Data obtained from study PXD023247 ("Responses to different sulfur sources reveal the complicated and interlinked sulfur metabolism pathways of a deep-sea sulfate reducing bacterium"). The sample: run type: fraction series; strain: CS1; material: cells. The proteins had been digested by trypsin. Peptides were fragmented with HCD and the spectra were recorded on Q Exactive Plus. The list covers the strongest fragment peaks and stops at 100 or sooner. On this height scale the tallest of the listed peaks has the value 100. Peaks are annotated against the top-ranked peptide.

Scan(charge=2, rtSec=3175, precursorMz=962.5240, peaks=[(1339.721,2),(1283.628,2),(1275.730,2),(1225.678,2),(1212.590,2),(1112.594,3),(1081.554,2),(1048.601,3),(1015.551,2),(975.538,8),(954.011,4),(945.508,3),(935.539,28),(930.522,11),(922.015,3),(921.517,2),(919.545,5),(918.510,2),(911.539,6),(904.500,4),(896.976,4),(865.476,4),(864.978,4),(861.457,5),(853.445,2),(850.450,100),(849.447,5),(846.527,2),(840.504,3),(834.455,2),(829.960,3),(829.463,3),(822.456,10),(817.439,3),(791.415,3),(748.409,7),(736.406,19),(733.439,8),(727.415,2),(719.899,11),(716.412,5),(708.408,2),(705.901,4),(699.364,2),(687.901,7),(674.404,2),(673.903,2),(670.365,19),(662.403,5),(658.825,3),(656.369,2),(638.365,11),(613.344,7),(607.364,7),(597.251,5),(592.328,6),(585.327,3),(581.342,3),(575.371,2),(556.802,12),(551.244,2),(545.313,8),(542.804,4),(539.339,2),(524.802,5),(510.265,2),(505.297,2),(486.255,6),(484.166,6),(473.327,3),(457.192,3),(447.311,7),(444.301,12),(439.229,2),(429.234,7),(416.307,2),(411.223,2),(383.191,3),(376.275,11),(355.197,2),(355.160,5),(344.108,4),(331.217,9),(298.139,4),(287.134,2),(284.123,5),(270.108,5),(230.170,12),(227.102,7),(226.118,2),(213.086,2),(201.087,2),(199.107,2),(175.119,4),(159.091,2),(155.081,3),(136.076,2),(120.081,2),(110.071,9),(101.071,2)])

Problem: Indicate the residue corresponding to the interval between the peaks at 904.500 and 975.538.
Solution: A gap of 71.038 fits alanine (A), residue mass 71.037.

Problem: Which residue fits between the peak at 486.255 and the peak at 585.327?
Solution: Here the gap is 99.072, a match for valine (V) with its residue mass of 99.068.

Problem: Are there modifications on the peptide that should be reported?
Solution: Yes, the peptide bears a TMT 6/10/11-plex tag on the N-terminus and oxidation on M4.

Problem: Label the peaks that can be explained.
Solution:
- 429.234: y4
- 486.255: y5
- 585.327: y6
- 699.364: y7
- 331.217: b1
- 545.313: b3
- 791.415: b5
- 904.500: b6
- 975.538: b7
- 1112.594: b8
- 556.802: b8(2+)
- 1225.678: b9
- 613.344: b9(2+)
- 1339.721: b10
- 670.365: b10(2+)
- 719.899: b11(2+)
- 748.409: b12(2+)
- 861.457: b14(2+)
- 896.976: b15(2+)
- 411.223: y4-H2O
- 727.415: b5-CH4SO
- 840.504: b6-CH4SO
- 911.539: b7-CH4SO
- 1048.601: b8-CH4SO
- 1275.730: b10-CH4SO
- 930.522: precursor-CH4SO(2+)
- 954.011: precursor-NH3(2+)
- 284.123: internal GPE
- 298.139: internal PEA
- 355.160: internal GPEA
- 383.191: internal VGPE
- 110.071: immonium H
- 230.170: tag ion

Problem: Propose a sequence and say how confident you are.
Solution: (tmt)-TVDM(ox)VLAHLNVGPEAL - 99%

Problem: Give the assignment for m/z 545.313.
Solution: For m/z 545.313, the assignment is b3: the first 3 residues (TVD), charge 1+.

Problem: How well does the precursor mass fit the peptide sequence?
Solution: -0.2 ppm, based on a calculated m/z of 962.5242.